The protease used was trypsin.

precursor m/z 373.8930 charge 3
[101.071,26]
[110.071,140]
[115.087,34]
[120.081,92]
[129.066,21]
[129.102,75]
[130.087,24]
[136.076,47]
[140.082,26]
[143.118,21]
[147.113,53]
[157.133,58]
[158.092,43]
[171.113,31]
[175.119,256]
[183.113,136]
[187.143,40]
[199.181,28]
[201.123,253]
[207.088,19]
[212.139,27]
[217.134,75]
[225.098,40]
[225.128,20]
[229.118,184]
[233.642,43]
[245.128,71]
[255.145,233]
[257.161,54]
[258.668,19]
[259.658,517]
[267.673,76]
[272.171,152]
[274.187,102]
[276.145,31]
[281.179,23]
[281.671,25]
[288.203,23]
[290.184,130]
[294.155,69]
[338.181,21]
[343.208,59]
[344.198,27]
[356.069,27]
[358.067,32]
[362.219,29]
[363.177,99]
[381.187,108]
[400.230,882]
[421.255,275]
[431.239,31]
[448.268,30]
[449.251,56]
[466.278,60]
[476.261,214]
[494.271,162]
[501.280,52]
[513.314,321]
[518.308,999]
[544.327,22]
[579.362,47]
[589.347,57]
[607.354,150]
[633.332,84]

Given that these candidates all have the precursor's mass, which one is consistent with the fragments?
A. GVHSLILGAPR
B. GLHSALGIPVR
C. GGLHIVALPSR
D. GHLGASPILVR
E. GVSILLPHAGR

A = GVHSLILGAPR. b and y ion matches: 10 for A, 3 for B, 2 for C, 2 for D and 1 for E.

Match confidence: 99%
Peak assignments: 400.230 (y(4)+) | 513.314 (y(5)+) | 175.119 (y(1)+) | 201.123 (int. SL) | 255.145 (y(2)-NH3+) | 476.261 (b(5)-H2O+) | 494.271 (b(5)+) | 272.171 (y(2)+) | 607.354 (b(6)+) | 110.071 (immonium H) | 183.113 (int. SL-H2O) | 381.187 (b(4)+) | 363.177 (b(4)-H2O+) | 129.102 (a(2)+) | 294.155 (b(3)+) | 466.278 (a(5)+) | 343.208 (y(3)+) | 589.347 (b(6)-H2O+) | 257.161 (y(5)++) | 579.362 (a(6)+) | 158.092 (y(1)-NH3+) | 225.098 (int. HS) | 276.145 (b(3)-H2O+) | 171.113 (int. LG) | 101.071 (int. GA-CO) | 338.181 (int. HSL) | 143.118 (int. LG-CO) | 129.066 (int. GA) | 207.088 (int. HS-H2O)